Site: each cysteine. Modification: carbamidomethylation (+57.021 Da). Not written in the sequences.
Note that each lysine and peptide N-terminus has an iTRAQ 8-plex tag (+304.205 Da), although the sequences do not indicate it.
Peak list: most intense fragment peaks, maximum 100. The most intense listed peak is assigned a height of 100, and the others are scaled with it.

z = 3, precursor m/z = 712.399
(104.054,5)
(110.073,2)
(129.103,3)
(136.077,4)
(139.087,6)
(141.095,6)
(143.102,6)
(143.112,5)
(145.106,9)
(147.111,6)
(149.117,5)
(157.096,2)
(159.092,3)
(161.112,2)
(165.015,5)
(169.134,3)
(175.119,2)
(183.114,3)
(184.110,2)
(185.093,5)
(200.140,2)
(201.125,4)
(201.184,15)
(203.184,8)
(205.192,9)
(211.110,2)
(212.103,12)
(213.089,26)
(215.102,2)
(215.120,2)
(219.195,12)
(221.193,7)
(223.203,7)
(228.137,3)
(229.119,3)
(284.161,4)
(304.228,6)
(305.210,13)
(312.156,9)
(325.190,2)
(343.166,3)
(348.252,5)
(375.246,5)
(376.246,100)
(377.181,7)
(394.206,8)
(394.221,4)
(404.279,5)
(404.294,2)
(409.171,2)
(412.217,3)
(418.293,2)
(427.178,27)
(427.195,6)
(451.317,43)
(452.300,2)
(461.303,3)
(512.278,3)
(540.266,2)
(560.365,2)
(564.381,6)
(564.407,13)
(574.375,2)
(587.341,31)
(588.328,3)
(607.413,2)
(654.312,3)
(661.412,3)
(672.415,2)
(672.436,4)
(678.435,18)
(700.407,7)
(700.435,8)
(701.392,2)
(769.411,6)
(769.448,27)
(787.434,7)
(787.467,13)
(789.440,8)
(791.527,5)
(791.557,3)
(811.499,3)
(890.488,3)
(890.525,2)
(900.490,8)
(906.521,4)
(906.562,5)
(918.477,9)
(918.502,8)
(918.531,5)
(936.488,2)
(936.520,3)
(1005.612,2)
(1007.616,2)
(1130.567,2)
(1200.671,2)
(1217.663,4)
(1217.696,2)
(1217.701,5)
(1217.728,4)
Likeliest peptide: APNISMPDVDLNLK [99%]
Modified residues: only the fixed ones
Calculated monoisotopic mass: 2134.1917 Da
Share of listed intensity explained: 53%
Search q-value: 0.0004
Protein: AHNAK nucleoprotein (AHNAK, A0ABI8ARF9)
Protein positions: 2239-2252
Protein's organism: Felis catus
Observed mass: 2134.175 Da
Residues the ladder does not order: P2-N3, P7-D8
Explained peaks: {"104.054": "imm M", "212.103": "internal-PN", "215.102": "internal-DV", "229.119": "internal-DL", "305.210": "whole tag", "312.156": "internal-PDV", "348.252": "a1", "376.246": "b1", "412.217": "internal-PNIS", "427.178": "internal-PDVD", "451.317": "y1", "540.266": "internal-PDVDL", "564.407": "y2", "587.341": "b3", "654.312": "internal-PDVDLN", "661.412": "y3-NH3", "672.436": "a4", "678.435": "y3", "700.435": "b4", "769.448": "b5-H2O", "787.467": "b5", "791.527": "y4", "900.490": "b6-H2O", "906.562": "y5", "918.502": "b6", "1005.612": "y6", "1130.567": "b8", "1200.671": "y8-NH3", "1217.701": "y8"}

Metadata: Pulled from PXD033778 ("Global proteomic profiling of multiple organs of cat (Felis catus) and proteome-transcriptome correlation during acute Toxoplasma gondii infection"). The sample was taken from Felis catus. Cats were orally infected with Toxoplasma gondii PRU cysts or given PBS, and six organs were harvested on day 7 post-infection. iTRAQ 8-plex proteomics compared infected and control cats in each organ. Conditions of this sample: time: 7 days post-infection. Digestion: trypsin. The data come from TripleTOF 5600.